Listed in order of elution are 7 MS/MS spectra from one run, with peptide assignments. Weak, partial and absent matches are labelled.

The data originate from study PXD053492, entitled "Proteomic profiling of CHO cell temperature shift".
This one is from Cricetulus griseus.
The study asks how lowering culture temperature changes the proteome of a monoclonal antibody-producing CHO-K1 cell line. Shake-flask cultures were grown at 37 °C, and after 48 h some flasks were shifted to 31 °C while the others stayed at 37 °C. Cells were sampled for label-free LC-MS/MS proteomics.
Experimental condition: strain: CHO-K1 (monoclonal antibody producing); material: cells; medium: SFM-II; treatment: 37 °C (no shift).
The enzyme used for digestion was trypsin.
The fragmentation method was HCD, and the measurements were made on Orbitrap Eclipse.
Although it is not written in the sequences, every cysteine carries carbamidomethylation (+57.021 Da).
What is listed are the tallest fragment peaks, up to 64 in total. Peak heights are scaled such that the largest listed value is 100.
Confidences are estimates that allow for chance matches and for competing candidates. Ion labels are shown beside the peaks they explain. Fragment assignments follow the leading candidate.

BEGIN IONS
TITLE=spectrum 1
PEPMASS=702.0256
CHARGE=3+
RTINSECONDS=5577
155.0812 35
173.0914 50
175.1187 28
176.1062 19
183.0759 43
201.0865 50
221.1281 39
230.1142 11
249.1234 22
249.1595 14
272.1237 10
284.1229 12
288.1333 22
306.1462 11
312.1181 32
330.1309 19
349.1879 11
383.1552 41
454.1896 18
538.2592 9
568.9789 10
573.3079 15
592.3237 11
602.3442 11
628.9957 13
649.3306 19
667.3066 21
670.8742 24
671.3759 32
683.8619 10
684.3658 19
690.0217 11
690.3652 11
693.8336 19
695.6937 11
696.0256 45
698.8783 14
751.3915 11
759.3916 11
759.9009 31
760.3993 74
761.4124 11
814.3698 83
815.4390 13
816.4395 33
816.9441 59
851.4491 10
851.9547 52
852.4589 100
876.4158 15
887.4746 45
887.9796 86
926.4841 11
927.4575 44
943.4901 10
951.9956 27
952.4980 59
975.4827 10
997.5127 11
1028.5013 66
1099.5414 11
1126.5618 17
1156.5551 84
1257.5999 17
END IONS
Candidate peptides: none found
Neutral mass: 2103.055 Da

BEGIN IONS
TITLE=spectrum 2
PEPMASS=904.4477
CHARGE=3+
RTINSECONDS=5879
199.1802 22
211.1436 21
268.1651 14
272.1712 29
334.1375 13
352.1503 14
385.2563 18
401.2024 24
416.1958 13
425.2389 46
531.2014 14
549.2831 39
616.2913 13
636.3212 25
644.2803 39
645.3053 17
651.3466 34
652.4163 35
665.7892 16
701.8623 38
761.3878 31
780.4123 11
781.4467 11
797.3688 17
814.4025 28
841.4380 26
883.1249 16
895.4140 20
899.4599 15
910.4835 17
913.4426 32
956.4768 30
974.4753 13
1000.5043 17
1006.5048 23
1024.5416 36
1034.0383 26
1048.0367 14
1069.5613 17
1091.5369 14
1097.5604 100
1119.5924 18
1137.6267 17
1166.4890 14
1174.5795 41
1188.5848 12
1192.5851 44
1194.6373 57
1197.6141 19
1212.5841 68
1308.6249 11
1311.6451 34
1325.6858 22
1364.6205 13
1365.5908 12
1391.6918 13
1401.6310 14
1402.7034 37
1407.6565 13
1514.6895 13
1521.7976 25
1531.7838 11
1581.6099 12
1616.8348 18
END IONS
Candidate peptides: no confident match
Neutral mass: 2710.321 Da

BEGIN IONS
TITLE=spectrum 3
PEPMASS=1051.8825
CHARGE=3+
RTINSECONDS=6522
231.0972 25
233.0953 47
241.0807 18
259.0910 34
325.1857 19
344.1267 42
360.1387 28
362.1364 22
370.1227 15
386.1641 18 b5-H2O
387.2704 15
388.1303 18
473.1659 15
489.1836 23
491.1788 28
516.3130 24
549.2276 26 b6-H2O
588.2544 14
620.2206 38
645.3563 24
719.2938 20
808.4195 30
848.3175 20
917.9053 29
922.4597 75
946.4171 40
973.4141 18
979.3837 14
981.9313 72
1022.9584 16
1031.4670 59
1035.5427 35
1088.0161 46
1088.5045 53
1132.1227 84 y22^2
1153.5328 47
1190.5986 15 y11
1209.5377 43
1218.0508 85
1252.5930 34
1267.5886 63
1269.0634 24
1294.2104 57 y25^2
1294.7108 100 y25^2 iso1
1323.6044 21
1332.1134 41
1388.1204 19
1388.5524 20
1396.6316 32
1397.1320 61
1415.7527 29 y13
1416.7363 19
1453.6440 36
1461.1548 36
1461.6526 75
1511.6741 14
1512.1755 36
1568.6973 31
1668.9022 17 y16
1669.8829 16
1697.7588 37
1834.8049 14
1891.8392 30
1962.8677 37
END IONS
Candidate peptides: {"SSGATYPNIPLSSPLPGVPKPVFATVDGQEK": 0.60, "another sequence or form": 0.40}
Neutral mass: 3152.626 Da

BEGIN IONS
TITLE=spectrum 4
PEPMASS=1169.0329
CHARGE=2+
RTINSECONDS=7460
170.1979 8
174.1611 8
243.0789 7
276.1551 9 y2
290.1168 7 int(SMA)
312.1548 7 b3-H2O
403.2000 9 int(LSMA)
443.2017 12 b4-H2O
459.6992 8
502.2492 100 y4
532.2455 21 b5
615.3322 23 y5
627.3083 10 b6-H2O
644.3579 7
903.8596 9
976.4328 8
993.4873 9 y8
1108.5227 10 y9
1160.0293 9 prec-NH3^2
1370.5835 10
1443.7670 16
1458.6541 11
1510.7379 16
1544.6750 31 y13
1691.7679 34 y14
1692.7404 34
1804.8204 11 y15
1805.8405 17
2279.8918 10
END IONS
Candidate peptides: {"ELSMAIFSSDFDQSYLPEEK via the M+1 peak": 0.90}
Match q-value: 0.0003; Protein: HAUS augmin-like complex subunit 6 isoform X2 (Haus6, A0A9J7JEU7); Residues: 619-638; Neutral mass: 2336.051 Da (M+1 peak)

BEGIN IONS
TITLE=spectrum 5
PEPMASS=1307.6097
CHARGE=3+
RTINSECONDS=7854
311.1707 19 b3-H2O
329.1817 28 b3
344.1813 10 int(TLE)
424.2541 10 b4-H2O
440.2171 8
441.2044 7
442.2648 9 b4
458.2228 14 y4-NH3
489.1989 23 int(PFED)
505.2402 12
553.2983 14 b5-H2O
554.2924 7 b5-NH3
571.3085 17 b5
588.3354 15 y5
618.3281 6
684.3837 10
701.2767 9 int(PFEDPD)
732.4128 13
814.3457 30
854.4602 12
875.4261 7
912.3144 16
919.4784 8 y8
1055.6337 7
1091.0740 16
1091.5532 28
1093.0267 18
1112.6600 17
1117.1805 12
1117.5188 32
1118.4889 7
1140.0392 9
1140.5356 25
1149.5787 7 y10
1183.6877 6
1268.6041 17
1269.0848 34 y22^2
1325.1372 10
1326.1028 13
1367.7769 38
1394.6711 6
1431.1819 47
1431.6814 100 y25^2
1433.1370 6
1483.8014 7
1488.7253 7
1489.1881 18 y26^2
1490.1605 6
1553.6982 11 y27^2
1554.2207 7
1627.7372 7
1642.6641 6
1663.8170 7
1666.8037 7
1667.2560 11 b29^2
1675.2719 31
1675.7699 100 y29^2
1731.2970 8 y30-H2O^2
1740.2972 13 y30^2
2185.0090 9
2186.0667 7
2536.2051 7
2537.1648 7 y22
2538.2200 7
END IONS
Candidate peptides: {"LNTLEPFEDPDLPTN(deam)ELDESEKEDMVTMVLQEAK": 0.45, "another sequence or form": 0.55}
Neutral mass: 3919.807 Da

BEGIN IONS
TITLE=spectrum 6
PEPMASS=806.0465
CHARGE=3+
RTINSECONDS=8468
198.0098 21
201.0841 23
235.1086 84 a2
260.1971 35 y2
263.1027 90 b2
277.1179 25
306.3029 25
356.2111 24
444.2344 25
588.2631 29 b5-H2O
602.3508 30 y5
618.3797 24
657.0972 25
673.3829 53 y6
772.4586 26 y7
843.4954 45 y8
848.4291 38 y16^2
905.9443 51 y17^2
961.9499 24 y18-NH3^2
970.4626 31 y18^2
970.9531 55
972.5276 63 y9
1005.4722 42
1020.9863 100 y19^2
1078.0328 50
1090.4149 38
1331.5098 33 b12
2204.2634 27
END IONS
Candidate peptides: {"DFLTEDSADLDSIEAVANEVLK with a sodium ion in place of a proton (+21.982 Da) (unlocalised)": 0.90}
Neutral mass: 2415.118 Da

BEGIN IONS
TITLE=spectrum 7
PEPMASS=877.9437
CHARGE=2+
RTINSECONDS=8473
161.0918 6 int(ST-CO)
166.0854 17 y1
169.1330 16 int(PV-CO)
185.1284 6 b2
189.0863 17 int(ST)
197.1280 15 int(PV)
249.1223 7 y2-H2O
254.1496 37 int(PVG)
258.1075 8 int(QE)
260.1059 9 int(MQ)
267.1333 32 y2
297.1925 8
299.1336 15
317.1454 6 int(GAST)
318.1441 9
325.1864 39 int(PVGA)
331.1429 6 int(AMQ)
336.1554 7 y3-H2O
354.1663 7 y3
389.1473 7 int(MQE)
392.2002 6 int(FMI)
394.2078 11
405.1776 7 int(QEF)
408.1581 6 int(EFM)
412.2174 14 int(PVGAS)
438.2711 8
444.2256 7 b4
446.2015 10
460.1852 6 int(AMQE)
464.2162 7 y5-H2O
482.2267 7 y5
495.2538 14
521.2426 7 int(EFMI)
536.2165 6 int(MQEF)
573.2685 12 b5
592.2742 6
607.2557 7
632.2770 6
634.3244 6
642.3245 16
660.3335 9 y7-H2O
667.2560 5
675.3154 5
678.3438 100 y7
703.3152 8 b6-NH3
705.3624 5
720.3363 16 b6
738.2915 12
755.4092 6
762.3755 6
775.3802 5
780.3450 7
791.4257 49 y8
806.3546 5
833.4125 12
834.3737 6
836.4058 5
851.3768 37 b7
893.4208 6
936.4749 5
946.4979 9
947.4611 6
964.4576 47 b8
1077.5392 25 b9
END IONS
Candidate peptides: {"LAMQEFMILPVGASTF": 0.99}
Precursor mass error: -3.1 ppm; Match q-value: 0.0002; Neutral mass: 1753.873 Da; Peptide ends: one end was not made by the enzyme